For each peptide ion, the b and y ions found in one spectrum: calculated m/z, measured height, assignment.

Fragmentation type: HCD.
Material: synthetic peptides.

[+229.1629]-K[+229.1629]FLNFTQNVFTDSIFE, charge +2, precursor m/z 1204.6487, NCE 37
{148.060, 30} [y1] | {295.129, 160} [y2] | {587.428, 190} [b1] | {726.424, 999} [b8++] | {734.497, 90} [b2] |
{775.958, 300} [b9++] | {847.581, 70} [b3] | {849.493, 50} [b10++] | {900.016, 10} [b11++] | {957.530, 50} [b12++] |
{961.624, 110} [b4] | {1001.046, 10} [b13++] | {1108.692, 60} [b5] | {1209.740, 50} [b6] | {1337.798, 30} [b7] |
{1451.841, 50} [b8] | {1550.910, 10} [b9]

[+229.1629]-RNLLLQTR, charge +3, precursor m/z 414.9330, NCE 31
{175.119, 400} [y1] | {193.639, 220} [b1++] | {250.661, 350} [b2++] | {276.167, 130} [y2] | {307.203, 170} [b3++] |
{363.745, 300} [b4++] | {386.271, 20} [b1] | {404.225, 480} [y3] | {420.287, 350} [b5++] | {484.316, 480} [b6++] |
{517.309, 999} [y4] | {534.840, 180} [b7++] | {613.398, 80} [b3] | {630.393, 300} [y5] | {726.482, 70} [b4] |
{743.477, 170} [y6] | {839.566, 60} [b5] | {857.520, 90} [y7] | {967.625, 20} [b6]

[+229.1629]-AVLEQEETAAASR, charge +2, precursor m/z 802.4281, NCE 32
{175.119, 370} [y1] | {262.151, 100} [y2] | {301.207, 999} [b1] | {333.188, 100} [y3] | {400.276, 999} [b2] |
{404.225, 120} [y4] | {475.262, 110} [y5] | {513.360, 549} [b3] | {576.310, 380} [y6] | {642.402, 589} [b4] |
{705.353, 320} [y7] | {770.461, 340} [b5] | {834.395, 200} [y8] | {899.504, 370} [b6] | {962.454, 460} [y9] |
{1028.546, 320} [b7] | {1091.496, 480} [y10] | {1129.594, 150} [b8] | {1200.631, 160} [b9] | {1204.580, 719} [y11] |
{1271.668, 180} [b10] | {1303.649, 509} [y12] | {1342.705, 90} [b11] | {1429.737, 150} [b12]

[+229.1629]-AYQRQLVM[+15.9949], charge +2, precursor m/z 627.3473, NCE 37
{166.053, 635} [y1] | {265.122, 118} [y2] | {301.207, 341} [b1] | {374.719, 635} [b4++] | {438.748, 505} [b5++] |
{464.271, 470} [b2] | {495.290, 999} [b6++] | {544.824, 999} [b7++] | {592.329, 458} [b3] | {748.430, 188} [b4] |
{790.424, 47} [y6] | {876.489, 82} [b5] | {953.487, 47} [y7] | {989.573, 212} [b6] | {1088.641, 47} [b7]

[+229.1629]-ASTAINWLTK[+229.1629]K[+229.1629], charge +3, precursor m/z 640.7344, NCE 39
{301.207, 549} [b1] | {367.270, 110} [y2++] | {376.276, 769} [y1] | {388.239, 240} [b2] | {417.794, 330} [y3++] |
{474.336, 290} [y4++] | {489.287, 380} [b3] | {560.324, 999} [b4] | {567.376, 290} [y5++] | {624.397, 370} [y6++] |
{673.408, 579} [b5] | {680.939, 190} [y7++] | {716.458, 140} [y8++] | {733.534, 240} [y2] | {766.982, 120} [y9++] |
{772.964, 140} [b10++] | {787.451, 829} [b6] | {810.498, 320} [y10++] | {834.581, 569} [y3] | {947.665, 280} [y4] |
{973.530, 190} [b7] | {1086.615, 110} [b8] | {1133.745, 100} [y5] | {1187.662, 60} [b9] | {1247.788, 130} [y6] |
{1360.872, 30} [y7]

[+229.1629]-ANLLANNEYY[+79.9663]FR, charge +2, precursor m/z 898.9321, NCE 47
{175.119, 519} [y1] | {301.207, 599} [b1] | {322.187, 120} [y2] | {415.250, 999} [b2] | {528.334, 599} [b3] |
{565.217, 40} [y3] | {641.418, 320} [b4] | {712.456, 140} [b5] | {728.280, 80} [y4] | {826.498, 70} [b6] |
{857.323, 20} [y5] | {940.541, 30} [b7] | {1069.584, 10} [b8]

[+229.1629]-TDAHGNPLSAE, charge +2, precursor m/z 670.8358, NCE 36
{148.060, 50} [y1] | {219.098, 20} [y2] | {306.130, 20} [y3] | {356.185, 210} [b5++] | {413.206, 999} [b6++] |
{446.245, 170} [b2] | {461.733, 330} [b7++] | {516.266, 50} [y5] | {517.282, 170} [b3] | {518.275, 90} [b8++] |
{561.791, 10} [b9++] | {654.341, 90} [b4] | {711.362, 70} [b5] | {825.405, 200} [b6]